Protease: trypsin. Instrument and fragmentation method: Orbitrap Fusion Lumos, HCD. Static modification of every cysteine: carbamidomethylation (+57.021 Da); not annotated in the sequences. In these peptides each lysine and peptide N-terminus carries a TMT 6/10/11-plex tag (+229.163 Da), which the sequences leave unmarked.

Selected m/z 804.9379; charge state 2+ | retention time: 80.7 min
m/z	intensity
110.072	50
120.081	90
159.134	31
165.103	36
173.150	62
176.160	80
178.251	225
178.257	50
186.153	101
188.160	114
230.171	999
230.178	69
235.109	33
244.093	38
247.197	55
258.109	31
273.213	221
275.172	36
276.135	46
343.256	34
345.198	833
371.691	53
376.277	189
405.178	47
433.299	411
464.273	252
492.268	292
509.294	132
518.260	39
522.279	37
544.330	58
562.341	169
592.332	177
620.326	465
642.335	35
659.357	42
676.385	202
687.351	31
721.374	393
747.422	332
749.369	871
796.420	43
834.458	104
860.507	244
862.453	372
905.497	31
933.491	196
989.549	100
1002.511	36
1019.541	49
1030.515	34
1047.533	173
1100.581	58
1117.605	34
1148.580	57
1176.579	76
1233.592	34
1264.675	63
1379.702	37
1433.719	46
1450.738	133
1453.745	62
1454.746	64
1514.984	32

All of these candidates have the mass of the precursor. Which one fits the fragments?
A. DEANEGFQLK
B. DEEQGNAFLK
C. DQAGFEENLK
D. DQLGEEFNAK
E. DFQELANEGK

Answer: E

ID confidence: 99%
Explained peaks: immonium F (120.08); tag ion (230.17); int NE (244.09); int QE (258.11); int FQ (276.14); b1 (345.20); y1 (376.28); int FQE (405.18); y2 (433.30); a2 (464.27); b2 (492.27); int FQEL (518.26); y3-H2O (544.33); y3 (562.34); a3 (592.33); b3 (620.33); y4-NH3 (659.36); y4 (676.39); a4 (721.37); y5 (747.42); b4 (749.37); p-NH3 2+ (796.42); a5 (834.46); y6 (860.51); b5 (862.45); a6 (905.50); b6 (933.49); y7 (989.55); a7 (1019.54); b7-NH3 (1030.52); b7 (1047.53); y8-NH3 (1100.58); y8 (1117.61); a8 (1148.58); b8 (1176.58); b9 (1233.59); y9 (1264.68)